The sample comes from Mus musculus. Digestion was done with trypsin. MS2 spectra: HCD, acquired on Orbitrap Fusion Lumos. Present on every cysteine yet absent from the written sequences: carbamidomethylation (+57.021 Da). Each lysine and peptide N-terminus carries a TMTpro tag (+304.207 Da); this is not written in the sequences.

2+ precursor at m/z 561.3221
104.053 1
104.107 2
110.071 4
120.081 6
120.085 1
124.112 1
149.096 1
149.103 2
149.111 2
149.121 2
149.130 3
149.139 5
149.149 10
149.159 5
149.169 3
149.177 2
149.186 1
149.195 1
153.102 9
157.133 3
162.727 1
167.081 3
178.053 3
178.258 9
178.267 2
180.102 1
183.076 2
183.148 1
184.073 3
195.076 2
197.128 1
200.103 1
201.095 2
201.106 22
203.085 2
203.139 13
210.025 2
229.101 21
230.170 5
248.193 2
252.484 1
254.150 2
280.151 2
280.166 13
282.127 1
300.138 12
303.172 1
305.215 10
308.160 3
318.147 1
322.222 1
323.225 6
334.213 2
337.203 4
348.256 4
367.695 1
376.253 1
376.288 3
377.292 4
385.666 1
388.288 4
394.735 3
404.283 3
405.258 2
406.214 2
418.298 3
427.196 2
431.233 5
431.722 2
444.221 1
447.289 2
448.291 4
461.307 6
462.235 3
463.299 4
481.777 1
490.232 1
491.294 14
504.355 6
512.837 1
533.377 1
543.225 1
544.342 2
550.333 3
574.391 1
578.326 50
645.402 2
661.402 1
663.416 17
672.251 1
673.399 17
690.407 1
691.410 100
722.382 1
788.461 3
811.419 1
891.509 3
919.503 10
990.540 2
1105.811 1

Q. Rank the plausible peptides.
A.
1. WSLPMAL, probability 95%

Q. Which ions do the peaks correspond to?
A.
m/z 104.053: immonium M
m/z 201.106: internal PM-CO
m/z 203.085: internal MA
m/z 203.139: y2
m/z 229.101: internal PM
m/z 300.138: internal PMA
m/z 305.215: tag ion
m/z 431.233: y4
m/z 463.299: a1
m/z 491.294: b1
m/z 550.333: a2
m/z 578.326: b2
m/z 663.416: a3
m/z 673.399: b3-H2O
m/z 691.410: b3
m/z 788.461: b4
m/z 891.509: a5
m/z 919.503: b5
m/z 990.540: b6